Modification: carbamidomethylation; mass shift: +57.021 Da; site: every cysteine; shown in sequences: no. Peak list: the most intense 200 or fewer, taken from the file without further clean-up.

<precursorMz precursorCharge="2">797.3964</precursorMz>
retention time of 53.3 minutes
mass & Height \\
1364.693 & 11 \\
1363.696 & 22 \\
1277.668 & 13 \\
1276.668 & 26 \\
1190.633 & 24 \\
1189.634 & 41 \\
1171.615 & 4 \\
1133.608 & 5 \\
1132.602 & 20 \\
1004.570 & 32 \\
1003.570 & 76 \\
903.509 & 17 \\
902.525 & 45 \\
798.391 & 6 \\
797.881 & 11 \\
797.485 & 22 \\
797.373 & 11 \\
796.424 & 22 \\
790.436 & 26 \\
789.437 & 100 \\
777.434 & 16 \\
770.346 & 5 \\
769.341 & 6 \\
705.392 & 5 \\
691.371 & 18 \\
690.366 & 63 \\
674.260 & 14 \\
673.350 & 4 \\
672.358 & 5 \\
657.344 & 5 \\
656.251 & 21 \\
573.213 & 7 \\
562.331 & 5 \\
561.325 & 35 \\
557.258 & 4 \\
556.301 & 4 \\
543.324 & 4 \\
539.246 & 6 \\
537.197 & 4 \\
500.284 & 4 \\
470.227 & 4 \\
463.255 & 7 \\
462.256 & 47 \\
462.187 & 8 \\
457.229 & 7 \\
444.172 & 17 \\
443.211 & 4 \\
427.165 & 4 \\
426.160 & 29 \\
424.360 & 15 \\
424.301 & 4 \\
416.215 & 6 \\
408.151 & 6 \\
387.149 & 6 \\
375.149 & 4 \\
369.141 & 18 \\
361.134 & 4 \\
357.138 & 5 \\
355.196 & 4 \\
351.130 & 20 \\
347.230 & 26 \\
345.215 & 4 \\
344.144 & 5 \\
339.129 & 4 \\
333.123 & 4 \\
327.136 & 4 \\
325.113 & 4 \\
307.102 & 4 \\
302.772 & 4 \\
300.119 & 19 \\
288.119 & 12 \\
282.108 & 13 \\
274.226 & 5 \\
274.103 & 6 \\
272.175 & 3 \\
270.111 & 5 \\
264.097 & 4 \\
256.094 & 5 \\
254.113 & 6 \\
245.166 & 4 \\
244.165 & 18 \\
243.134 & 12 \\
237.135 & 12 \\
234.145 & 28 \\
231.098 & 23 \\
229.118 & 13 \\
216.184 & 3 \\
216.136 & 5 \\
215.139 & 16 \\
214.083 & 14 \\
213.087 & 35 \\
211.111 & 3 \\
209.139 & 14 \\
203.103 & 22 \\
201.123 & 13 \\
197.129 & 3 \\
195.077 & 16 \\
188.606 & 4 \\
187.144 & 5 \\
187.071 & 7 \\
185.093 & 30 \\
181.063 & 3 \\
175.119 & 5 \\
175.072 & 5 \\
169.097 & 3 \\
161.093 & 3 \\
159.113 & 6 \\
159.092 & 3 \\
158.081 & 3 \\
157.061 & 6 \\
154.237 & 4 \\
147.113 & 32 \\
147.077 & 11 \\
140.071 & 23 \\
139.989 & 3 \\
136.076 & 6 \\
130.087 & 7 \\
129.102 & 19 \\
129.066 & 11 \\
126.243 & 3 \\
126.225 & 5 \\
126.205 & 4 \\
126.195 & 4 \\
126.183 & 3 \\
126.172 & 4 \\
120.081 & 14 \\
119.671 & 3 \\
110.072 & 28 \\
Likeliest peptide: ETSSGETIVEVDLSK
P(correct): 99%
Other candidates: -
Modified residues: none
Chemical formula: C66H112N16O29
Calculated mass: 1592.7781 Da
Explained intensity: 62%
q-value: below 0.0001
Measured neutral mass: 1592.778 Da
Labelled peaks:
129.102,y1-H2O
130.087,y1-NH3
147.077,int. SS-CO
147.113,y1
157.061,int. SS-H2O
175.072,int. SS
187.071,int. GE
187.144,int. TI-CO
197.129,int. TI-H2O
201.123,int. LS
203.103,a2
213.087,b2-H2O
215.139,int. TI
216.136,y2-H2O
229.118,int. VE
231.098,b2
234.145,y2
256.094,int. SGE-H2O
270.111,int. GET-H2O
274.103,int. SGE
288.119,int. GET
300.119,b3-H2O
344.144,int. EVD
347.230,y3
361.134,int. SSGE
375.149,int. SGET
387.149,b4-H2O
444.172,b5-H2O
457.229,int. EVDL
462.187,b5
462.256,y4
463.255,y4 13C
561.325,y5
562.331,y5 13C
573.213,b6-H2O
672.358,y6-H2O
673.350,y6-NH3
674.260,b7-H2O
690.366,y6
691.371,y6 13C
789.437,y7
790.436,y7 13C
902.525,y8
1003.570,y9
1004.570,y9 13C
1132.602,y10
1133.608,y10 13C
1171.615,y11-H2O
1189.634,y11
1190.633,y11 13C
1276.668,y12
1277.668,y12 13C
1363.696,y13
1364.693,y13 13C

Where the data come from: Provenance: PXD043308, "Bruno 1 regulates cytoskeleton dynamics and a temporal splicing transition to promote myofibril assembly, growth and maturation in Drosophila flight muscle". The sample was obtained from Drosophila melanogaster. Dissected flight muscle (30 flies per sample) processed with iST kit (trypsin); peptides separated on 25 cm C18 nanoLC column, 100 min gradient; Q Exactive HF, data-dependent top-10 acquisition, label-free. The sample: material: flight muscle. Digested with trypsin. Fragmentation by HCD; spectra measured on Q Exactive HF.